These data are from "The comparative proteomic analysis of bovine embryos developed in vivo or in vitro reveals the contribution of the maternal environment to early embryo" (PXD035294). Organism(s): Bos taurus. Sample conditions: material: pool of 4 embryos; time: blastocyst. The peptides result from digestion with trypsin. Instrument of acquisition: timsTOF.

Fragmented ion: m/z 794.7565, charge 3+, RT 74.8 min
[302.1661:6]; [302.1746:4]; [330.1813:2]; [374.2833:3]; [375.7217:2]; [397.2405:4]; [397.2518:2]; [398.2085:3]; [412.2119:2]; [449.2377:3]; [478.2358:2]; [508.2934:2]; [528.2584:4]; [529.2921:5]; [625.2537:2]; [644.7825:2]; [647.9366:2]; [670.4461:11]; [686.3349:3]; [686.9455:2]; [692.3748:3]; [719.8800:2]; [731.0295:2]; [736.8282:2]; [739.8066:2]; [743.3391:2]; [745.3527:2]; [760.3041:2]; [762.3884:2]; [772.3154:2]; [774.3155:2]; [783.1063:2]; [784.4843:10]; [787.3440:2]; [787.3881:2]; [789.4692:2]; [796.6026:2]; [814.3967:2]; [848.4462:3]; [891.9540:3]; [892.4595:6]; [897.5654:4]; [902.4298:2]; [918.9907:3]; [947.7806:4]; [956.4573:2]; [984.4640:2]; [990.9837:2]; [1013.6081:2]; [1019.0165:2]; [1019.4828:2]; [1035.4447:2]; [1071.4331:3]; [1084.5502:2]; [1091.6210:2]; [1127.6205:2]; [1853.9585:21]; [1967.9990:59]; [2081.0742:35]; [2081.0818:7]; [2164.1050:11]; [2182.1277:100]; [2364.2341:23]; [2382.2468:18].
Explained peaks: 670.4461 y6, 784.4843 y7, 897.5654 y8, 1127.6205 y10, 848.4462 y16++, 891.9540 y17++, 1853.9585 y18, 1967.9990 y19, 2081.0818 y20, 2182.1277 y21, 302.1746 b3, 529.2921 b5, 743.3391 b15++, 2164.1050 y21-H2O, 397.2405 b4-H2O, 2382.2468 parent, 892.4595 y17++ M+1
Sequences that fit:
- TVTINASSSHSGLDDINPTVLLK, very likely, 90%
Formula: C102H172N28O37
Precursor error: +1.6 ppm
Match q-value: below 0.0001
Organism: Bos taurus
Neutral mass: 2381.248 Da
Residues whose order the peaks leave open: T1-V2, S8-L13, P18-K23